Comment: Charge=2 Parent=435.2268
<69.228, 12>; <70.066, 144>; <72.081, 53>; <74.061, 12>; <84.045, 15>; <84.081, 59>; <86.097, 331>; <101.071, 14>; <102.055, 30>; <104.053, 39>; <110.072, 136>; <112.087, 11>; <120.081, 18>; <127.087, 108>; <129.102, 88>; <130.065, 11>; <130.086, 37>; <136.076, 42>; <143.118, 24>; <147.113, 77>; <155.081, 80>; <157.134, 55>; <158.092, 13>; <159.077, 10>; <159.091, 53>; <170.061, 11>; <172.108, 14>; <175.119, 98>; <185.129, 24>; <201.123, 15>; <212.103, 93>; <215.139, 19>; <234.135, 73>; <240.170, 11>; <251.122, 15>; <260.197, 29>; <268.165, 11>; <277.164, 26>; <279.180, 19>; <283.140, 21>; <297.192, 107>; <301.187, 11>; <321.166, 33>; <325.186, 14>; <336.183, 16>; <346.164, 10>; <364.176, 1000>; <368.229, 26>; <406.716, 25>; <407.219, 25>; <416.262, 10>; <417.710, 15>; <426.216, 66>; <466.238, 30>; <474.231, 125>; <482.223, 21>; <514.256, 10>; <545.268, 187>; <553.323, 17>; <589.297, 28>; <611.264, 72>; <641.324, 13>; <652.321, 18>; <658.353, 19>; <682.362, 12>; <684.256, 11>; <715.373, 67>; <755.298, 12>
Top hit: GPGIAPSDR
Conf.: 99%
PTMs: none | Elemental formula: C36H60N12O13 | Calculated mass: 868.4403 Da | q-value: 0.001 | Measured neutral mass: 868.439 Da | Stretches of unproven order: P6-D8
Peak identities: 70.066 Imm-P; 86.097 Imm-L/I; 112.087 Imm-R-NH3; 127.087 a2; 155.081 b2; 158.092 y1-NH3; 175.119 y1; 212.103 b3; 268.165 internal PGI; 297.192 a4; 321.166 y6-NH3 2+; 325.186 b4; 406.716 y8 2+; 407.219 y8 2+ 13C; 474.231 y4; 545.268 y5; 641.324 y6-NH3; 658.353 y6; 715.373 y7

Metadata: Taxonomy: Methylocystis hydrogenophila. Conditions of this sample: strain: SC2; material: cells. Digestion: trypsin. Mass spectrometer: Q Exactive.